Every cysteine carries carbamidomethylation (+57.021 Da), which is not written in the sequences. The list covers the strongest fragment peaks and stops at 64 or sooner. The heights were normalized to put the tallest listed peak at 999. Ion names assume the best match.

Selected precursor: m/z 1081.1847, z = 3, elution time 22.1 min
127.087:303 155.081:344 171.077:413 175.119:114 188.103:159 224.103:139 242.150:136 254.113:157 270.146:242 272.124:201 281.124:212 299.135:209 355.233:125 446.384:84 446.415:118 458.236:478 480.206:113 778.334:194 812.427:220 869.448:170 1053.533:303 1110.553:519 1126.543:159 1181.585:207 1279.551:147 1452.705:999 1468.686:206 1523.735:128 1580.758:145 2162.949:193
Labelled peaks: {"y(1) +R": 175.119, "y(4) +PGE": 458.236, "y(8)": 812.427, "y(9) +G": 869.448, "y(11) +PS": 1053.533, "y(12) +G": 1110.553, "y(13) +A": 1181.585, "y(16) +P[Oxidation]GT": 1452.705, "y(17) +A": 1523.735, "y(18) +G": 1580.758, "b(2) +GP": 155.081, "b(4) +SG": 299.135, "b(14)": 1279.551, "b(3)-H2O": 224.103, "b(4)-H2O": 281.124, "a(2)": 127.087, "internal-GP[Oxidation]": 171.077, "internal-LGA": 242.150, "internal-P[Oxidation]GT-H2O": 254.113, "internal-P[Oxidation]GV": 270.146, "internal-P[Oxidation]GT": 272.124}
ID: GPSGP[Oxidation]P[Oxidation]GPDGNKGEP[Oxidation]GVLGAP[Oxidation]GTAGPSGPSGLPGER (0.15); else GPSGPP[Oxidation]GP[Oxidation]DGNKGEP[Oxidation]GVLGAP[Oxidation]GTAGPSGPSGLPGER (0.15)
Observed mass: 3240.532 Da

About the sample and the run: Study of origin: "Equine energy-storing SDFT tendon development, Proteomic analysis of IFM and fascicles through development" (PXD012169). Taxonomy: Equus caballus. Sample conditions: material: superficial digital flexor tendon fascicles; time: foetus (6-9 months gestation). The protein sample was treated with trypsin for digestion. The experiment used Q Exactive as its mass spectrometer.